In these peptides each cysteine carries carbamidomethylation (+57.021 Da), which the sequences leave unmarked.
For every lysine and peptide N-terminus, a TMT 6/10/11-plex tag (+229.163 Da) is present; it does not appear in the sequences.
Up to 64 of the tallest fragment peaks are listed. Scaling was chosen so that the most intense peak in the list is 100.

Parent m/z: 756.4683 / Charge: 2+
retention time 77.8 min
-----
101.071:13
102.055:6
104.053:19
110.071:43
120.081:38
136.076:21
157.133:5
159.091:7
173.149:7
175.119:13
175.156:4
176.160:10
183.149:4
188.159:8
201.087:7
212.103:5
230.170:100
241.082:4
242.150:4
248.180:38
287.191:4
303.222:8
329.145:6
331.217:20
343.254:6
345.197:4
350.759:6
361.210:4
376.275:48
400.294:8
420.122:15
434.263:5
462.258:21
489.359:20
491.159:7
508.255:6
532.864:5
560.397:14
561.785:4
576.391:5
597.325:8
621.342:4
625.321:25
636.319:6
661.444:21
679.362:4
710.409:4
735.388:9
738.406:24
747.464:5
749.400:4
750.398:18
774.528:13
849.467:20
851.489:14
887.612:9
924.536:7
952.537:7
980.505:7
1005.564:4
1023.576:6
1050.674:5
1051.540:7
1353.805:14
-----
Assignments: y1 +K (376.275), y2 +L (489.359), y3 +A (560.397), y4 +T (661.444), y5 +I (774.528), y6 +L (887.612), y7 +Y (1050.674), b1 +T (331.217), b2 +M (462.258), b3 +Y (625.321), b4 +L (738.406), b5 +I (851.489), b6 +T (952.537), b7 +A (1023.576), b7-H2O (1005.564), a1 (303.222), a2 (434.263), a3 (597.325), a4 (710.409), a6 (924.536), precursor-H2O^2 (747.464), immonium M (104.053), immonium Y (136.076), tag ion (230.170)
Proposed peptide: TMYLITALK, 99%
Mods: only the fixed ones; Theoretical neutral mass: 1510.9199 Da; Bond coverage: 8 of 8; Organism: Oreochromis niloticus; Measured neutral mass: 1510.922 Da; Stretches of unproven order: none

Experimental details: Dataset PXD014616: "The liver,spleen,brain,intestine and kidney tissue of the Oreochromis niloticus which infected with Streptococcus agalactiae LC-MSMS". The material is from Oreochromis niloticus niloticus. Sample details: fraction: 10. Protein digestion was performed with trypsin. The peptide ions were fragmented by HCD; the mass spectrometer was Q Exactive.